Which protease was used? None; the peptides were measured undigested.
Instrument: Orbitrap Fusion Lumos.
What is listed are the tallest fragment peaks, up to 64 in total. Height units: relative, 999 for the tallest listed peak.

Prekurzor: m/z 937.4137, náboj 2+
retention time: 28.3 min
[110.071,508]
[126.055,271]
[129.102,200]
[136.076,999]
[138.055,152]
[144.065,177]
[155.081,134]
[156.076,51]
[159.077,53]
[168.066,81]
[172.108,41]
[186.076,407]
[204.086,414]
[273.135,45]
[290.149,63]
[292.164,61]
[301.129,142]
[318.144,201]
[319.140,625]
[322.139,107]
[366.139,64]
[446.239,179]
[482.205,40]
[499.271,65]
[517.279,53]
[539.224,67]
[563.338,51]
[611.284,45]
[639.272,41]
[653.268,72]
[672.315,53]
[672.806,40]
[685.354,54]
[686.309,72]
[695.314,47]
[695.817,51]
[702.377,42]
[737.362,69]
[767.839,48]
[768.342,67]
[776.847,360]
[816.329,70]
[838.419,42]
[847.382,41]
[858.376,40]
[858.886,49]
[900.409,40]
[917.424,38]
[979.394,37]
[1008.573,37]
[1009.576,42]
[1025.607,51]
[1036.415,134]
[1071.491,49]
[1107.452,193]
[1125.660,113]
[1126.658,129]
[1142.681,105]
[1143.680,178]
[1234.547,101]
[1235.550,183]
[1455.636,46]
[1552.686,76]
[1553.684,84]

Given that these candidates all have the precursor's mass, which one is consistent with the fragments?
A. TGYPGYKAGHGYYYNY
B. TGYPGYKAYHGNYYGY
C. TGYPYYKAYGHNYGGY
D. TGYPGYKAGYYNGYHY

D, peptide TGYPGYKAGYYNGYHY. The b and y ion matches total 12 for A, 11 for B, 6 for C and 18 for D.

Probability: 0.99
Interpreted peaks: 136.076 [Y immonium] | 319.140 [y2] | 110.071 [H immonium] | 776.847 [y13²⁺] | 318.144 [internal GYP] | 1107.452 [y9] | 1235.550 [y10] | 446.239 [internal PGYK] | 301.129 [y2-H2O] | 155.081 [internal PG] | 1036.415 [y8] | 322.139 [b3] | 1553.684 [y13 13C] | 1552.686 [y13] | 653.268 [y5] | 816.329 [y6] | 768.342 [y13-NH3²⁺] | 539.224 [y4] | 292.164 [internal YK] | 159.077 [b2] | 517.279 [internal PGYKA] | 1455.636 [y12] | 611.284 [b11²⁺] | 838.419 [b8] | 639.272 [b6] | 482.205 [y3] | 858.376 [y14²⁺] | 979.394 [y7]